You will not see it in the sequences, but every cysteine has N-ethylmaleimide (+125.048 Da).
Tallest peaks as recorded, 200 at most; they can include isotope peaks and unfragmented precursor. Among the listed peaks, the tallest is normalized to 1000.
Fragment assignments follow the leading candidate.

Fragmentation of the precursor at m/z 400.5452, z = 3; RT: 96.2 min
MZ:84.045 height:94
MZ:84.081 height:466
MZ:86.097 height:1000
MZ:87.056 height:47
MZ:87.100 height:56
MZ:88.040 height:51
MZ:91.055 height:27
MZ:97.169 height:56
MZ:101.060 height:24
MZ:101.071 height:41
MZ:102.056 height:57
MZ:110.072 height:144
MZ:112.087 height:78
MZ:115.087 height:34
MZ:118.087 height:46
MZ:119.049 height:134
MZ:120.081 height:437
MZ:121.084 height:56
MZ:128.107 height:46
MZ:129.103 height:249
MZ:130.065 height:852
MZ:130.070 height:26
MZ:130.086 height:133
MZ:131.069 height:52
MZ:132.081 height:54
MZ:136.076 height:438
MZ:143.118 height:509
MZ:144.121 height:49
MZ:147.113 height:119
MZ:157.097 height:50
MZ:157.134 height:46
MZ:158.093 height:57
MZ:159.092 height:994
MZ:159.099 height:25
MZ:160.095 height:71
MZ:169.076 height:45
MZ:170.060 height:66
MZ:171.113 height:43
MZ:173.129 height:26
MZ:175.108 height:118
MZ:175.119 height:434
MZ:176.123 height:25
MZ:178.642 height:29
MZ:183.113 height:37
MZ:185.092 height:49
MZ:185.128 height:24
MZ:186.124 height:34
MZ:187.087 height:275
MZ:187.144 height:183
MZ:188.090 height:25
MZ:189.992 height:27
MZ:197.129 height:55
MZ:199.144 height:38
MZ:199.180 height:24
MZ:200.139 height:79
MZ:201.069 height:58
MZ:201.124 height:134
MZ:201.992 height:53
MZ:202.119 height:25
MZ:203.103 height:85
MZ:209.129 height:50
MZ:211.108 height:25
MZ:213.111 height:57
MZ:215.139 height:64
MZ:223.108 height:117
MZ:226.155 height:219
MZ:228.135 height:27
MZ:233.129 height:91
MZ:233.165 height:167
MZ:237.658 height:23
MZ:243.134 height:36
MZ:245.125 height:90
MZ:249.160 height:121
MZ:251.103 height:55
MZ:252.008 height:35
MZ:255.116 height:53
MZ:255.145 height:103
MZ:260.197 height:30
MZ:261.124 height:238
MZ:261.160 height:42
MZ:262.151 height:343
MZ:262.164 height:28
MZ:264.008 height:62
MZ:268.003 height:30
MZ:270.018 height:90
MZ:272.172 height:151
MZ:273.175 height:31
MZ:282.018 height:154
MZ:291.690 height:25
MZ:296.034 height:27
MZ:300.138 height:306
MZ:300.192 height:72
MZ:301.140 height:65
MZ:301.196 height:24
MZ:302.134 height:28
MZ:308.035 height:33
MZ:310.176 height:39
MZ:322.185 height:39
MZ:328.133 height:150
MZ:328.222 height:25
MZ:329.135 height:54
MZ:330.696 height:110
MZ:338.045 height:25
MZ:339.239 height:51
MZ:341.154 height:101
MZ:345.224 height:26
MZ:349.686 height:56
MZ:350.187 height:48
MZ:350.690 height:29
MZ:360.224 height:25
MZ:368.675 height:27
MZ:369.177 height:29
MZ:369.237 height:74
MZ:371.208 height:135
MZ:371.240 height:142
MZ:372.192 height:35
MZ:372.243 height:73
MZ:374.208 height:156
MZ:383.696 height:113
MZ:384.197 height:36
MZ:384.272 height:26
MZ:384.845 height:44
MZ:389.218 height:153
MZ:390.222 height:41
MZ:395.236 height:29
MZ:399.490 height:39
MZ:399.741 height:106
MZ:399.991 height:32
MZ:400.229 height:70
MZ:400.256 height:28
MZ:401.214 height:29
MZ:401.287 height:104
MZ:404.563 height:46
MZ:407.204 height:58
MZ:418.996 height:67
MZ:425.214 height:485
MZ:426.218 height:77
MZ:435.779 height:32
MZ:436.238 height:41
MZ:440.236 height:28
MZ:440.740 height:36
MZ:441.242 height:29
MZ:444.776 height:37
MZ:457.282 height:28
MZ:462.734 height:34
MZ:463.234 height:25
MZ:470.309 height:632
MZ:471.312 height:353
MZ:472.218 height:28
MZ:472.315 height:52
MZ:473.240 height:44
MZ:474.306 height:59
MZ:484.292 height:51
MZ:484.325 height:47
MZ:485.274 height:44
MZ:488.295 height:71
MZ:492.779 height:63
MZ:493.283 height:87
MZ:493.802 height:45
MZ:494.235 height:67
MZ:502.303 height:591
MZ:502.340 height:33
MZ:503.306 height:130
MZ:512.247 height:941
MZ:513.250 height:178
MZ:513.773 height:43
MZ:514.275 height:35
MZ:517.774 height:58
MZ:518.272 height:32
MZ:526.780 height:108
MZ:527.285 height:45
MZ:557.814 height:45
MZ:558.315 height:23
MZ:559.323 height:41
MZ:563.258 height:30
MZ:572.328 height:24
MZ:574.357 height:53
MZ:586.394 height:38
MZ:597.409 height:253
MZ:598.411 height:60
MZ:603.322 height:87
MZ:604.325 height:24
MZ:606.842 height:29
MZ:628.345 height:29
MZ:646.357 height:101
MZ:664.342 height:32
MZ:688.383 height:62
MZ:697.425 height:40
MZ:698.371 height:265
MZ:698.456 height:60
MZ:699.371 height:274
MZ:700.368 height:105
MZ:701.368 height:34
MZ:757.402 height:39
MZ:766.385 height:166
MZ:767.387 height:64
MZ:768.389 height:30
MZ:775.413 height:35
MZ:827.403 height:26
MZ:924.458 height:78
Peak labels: y1 +R (175.119) | y2 +S (262.151) | y3 +Y (425.214) | y3^2 (213.111) | y4 +S (512.247) | b2 +KP (226.155) | b3 +Y (389.218) | b4 +I (502.303) | b5 +W (688.383) | b6 +S (775.413) | y1-NH3 (158.093) | y2-NH3 (245.125) | y3-H2O (407.204) | y4-H2O (494.235) | y5-NH3^2 (341.154) | b2-NH3 (209.129) | b3-H2O (371.208) | b3-NH3 (372.192) | b4-H2O (484.292) | b4-NH3 (485.274) | b6-H2O (757.402) | a4 (474.306) | int PYI (374.208) | int YIW (463.234) | immonium K-NH3 (84.081) | immonium L/I (86.097) | immonium R-NH3 (112.087) | immonium Y (136.076) | immonium W (159.092) | immonium L/I M+1 (87.100) | immonium W M+1 (160.095) | y1 M+1 (176.123) | b3 M+1 (390.222) | y3 M+1 (426.218) | b4 M+1 (503.306) | y4 M+1 (513.250)
Ranked matches:
1. KPYIWSYSR (confidence 99%)
Modifications: none
Molecular formula: C58H82N14O14
Theoretical neutral mass: 1198.6135 Da
Error: +0.2 ppm
Backbone bonds with an ion: 7 of 8
From protein: Bifunctional glutamate/proline--tRNA ligase (GluProRS, P28668)
Protein's organism: Drosophila melanogaster

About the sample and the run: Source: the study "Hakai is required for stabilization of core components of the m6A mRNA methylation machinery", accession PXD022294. The analysed material came from Drosophila melanogaster. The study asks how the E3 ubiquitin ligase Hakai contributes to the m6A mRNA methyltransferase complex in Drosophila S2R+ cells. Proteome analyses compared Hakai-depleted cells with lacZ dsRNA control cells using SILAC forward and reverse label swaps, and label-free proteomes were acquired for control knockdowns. Sample conditions: strain: S2R+; material: cells; genotype: control knockdown (lacZ dsRNA). Proteins were digested with trypsin. How were the spectra acquired? On Q Exactive Plus, using HCD.